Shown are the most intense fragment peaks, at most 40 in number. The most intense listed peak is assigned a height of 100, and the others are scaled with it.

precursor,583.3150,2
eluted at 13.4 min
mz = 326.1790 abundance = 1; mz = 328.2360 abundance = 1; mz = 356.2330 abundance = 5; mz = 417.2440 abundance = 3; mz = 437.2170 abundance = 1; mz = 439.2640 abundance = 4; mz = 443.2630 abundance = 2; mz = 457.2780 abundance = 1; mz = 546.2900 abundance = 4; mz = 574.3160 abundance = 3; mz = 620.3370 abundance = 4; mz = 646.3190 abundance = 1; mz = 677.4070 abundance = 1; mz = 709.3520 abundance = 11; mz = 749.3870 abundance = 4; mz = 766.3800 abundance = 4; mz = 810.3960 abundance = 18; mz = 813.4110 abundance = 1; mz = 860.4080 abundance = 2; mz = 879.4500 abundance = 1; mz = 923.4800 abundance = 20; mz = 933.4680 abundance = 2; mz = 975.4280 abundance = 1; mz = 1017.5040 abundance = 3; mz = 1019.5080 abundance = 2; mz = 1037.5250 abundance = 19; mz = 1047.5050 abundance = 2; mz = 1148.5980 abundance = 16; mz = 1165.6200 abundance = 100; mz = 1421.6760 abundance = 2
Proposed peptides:
* KNITYEELR, probability 99%
Calculated monoisotopic mass: 1164.6139 Da | Bonds covered: 6 of 8 | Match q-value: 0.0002 | Organism: Homo sapiens | Precursor neutral mass: 1164.615 Da
Fragment matches:
- a3, 328.2360
- b3, 356.2330
- y3, 417.2440
- b4-H2O, 439.2640
- b4, 457.2780
- y4, 546.2900
- precursor-H2O^2, 574.3160
- b5, 620.3370
- y5, 709.3520
- b6, 749.3870
- y6, 810.3960
- b7-H2O, 860.4080
- y7, 923.4800
- y8-H2O, 1019.5080
- y8, 1037.5250
- precursor, 1165.6200

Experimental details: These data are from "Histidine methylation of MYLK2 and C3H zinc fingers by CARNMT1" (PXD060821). The study covers Caenorhabditis elegans and Homo sapiens. The sample: strain: Flp-In T-REx 293 (HEK293-derived). Proteolysis: trypsin. Source instrument: timsTOF Pro.